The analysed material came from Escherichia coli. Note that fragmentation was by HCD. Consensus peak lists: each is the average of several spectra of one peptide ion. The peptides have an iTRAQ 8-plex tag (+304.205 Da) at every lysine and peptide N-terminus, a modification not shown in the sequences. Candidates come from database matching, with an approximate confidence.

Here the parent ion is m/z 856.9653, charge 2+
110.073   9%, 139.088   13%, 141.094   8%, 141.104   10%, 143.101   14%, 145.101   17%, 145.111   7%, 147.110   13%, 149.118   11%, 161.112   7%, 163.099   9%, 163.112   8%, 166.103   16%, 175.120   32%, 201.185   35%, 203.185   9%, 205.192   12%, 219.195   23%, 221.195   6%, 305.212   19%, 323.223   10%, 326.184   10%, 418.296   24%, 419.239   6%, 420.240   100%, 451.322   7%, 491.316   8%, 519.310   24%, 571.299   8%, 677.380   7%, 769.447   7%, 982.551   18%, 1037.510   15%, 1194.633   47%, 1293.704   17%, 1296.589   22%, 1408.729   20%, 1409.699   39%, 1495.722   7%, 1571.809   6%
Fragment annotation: 175.12 y1 +R; 571.30 y6; 982.55 y10; 1194.63 y12 +PD; 1293.70 y13 +V; 420.24 b1 +D; 519.31 b2 +V; 326.18 y3-NH3; 491.32 a2; 305.21 intact tag
Proposed sequence: DVPDNVVVGGNPAR, probability 90%
Elemental formula: C66[13C]7H121N22[15N]O24; Calculated mass: 1711.9160 Da; Backbone bonds with an ion: 5 of 13; Protein's organism: Escherichia coli